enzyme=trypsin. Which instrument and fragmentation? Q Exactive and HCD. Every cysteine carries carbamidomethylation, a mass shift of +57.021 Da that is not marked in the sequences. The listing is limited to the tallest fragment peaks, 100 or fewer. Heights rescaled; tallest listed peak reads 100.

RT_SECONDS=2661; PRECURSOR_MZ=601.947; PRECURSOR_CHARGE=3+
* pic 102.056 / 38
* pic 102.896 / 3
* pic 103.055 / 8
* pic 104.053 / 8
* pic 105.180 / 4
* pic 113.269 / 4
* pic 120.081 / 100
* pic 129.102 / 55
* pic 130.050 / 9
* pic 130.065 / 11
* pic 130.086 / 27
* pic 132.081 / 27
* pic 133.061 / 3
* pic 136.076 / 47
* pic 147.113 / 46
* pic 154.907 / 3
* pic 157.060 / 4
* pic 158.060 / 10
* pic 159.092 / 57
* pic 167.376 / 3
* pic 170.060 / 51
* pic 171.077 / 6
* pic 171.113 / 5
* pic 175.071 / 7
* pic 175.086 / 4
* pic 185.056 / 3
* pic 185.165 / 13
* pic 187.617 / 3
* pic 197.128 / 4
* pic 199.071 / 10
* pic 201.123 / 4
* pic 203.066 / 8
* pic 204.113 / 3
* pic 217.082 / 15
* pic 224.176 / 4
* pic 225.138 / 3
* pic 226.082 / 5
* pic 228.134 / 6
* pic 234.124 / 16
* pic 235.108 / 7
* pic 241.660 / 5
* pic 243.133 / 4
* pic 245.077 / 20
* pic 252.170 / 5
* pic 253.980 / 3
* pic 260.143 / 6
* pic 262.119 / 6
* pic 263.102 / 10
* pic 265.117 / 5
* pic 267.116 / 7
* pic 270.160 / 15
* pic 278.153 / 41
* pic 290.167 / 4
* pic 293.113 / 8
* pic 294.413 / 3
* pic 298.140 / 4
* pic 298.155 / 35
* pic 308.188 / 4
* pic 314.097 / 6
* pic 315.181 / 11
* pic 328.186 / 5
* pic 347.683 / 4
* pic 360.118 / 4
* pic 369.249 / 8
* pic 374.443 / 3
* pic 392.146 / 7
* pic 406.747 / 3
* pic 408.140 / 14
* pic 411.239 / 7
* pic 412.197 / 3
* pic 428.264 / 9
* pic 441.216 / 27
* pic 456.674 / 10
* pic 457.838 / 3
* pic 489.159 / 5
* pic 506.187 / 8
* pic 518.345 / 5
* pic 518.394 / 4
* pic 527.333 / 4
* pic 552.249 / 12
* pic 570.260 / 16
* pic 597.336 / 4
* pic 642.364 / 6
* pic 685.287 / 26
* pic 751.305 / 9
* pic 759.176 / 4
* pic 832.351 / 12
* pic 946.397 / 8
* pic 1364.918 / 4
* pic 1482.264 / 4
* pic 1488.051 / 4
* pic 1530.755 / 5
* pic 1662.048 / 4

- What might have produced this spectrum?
  WKLVDSENFDEYMK
Certainty: 99%
Alternative assignments: -

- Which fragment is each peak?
  102.056	imm(E)
104.053	imm(M)
120.081	imm(F)
129.102	y1-H2O
130.086	y1-NH3
136.076	imm(Y)
147.113	y1
159.092	imm(W)
175.071	int. DS-CO
185.056	int. DS-H2O
199.071	int. SE-H2O
203.066	int. DS
217.082	int. SE
234.124	int. NF-CO
235.108	int. FD-CO
245.077	int. DE
260.143	y2-H2O
262.119	int. NF
263.102	int. FD
265.117	int. EY-CO
278.153	y2
293.113	int. EY
298.155	b2-NH3
315.181	b2
328.186	int. LVD
392.146	int. FDE
408.140	int. DEY
411.239	b3-NH3
428.264	b3
441.216	y3
506.187	int. ENFD
527.333	b4
552.249	y4-H2O
570.260	y4
642.364	b5
685.287	y5
832.351	y6
946.397	y7

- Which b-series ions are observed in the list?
  b2, b3, b4 and b5.

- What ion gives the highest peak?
  The m/z 120.081 peak is imm(F), meaning the immonium ion of phenylalanine.